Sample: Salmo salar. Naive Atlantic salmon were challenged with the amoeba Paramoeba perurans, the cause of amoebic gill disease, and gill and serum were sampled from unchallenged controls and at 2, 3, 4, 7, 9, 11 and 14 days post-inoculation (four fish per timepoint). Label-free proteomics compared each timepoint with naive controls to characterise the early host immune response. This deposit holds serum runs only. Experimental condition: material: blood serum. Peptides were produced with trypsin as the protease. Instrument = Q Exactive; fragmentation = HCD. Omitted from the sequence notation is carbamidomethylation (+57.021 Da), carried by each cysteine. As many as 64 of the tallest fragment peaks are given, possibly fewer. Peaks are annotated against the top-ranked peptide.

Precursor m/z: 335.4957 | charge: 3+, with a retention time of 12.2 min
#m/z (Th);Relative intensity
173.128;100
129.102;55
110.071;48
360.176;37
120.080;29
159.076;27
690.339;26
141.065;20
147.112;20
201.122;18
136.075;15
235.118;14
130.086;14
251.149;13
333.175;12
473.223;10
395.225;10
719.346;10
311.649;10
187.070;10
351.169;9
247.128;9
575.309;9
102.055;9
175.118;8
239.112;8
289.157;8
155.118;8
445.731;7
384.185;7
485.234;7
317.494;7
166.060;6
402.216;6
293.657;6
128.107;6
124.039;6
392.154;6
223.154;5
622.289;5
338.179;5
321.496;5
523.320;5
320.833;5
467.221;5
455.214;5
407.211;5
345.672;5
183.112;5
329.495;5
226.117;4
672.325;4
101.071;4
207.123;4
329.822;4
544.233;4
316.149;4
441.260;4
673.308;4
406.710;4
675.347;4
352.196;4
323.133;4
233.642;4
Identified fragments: 247.128 [y2 +LD] | 384.185 [y3 +H] | 485.234 [y4 +T] | 622.289 [y5 +H] | 311.649 [y5^2+] | 719.346 [y6 +P] | 360.176 [y6^2+] | 467.221 [y4-18] | 351.169 [y6-18^2+] | 129.102 [a2] | 329.495 [prec-18^3+] | 329.822 [prec-17^3+] | 352.196 [THL internal] | 473.223 [PHTH internal] | 102.055 [imm. E] | 110.071 [imm. H]
Candidate: VGEPHTHLD
Certainty: firm
Alternatives: -
Elemental formula: C43H65N13O15 | Theoretical neutral mass: 1003.4723 Da | Intensity explained: 31% | Backbone bonds with an ion: 5 of 8 | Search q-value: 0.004 | Taxon: Salmo salar | Specificity: one end was not made by the enzyme